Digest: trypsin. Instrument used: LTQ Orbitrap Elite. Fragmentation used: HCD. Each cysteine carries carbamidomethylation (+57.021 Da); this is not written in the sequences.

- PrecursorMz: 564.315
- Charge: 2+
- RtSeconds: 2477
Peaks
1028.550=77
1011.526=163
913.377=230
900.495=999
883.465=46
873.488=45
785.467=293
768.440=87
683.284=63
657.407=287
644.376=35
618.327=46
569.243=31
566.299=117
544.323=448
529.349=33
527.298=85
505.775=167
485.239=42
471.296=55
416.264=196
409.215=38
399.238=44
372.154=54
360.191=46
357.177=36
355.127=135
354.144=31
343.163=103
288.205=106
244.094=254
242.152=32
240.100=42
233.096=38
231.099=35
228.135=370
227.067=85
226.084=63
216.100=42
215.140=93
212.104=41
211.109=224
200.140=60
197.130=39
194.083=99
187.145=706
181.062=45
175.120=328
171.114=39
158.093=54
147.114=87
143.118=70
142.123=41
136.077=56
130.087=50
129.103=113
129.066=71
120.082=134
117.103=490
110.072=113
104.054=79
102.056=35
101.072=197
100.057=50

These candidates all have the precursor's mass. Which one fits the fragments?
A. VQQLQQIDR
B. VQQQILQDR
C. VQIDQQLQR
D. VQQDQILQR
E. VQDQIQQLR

Candidate E.

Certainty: near certain, 99%
Ions assigned:
- Imm-Q, 101.072
- y1-NH3, 158.093
- y1, 175.120
- a2, 200.140
- b2-NH3, 211.109
- internal-QD-CO, 216.100
- b2, 228.135
- internal-QI, 242.152
- internal-QD, 244.094
- y2, 288.205
- b3, 343.163
- internal-DQI, 357.177
- internal-QDQ, 372.154
- y3-NH3, 399.238
- y3, 416.264
- internal-QDQI, 485.239
- y8-H2O++, 505.775
- y4-NH3, 527.298
- y4, 544.323
- b5-H2O, 566.299
- y5, 657.407
- y6-NH3, 768.440
- y6, 785.467
- y7-NH3, 883.465
- y7, 900.495
- y8-NH3, 1011.526
- y8, 1028.550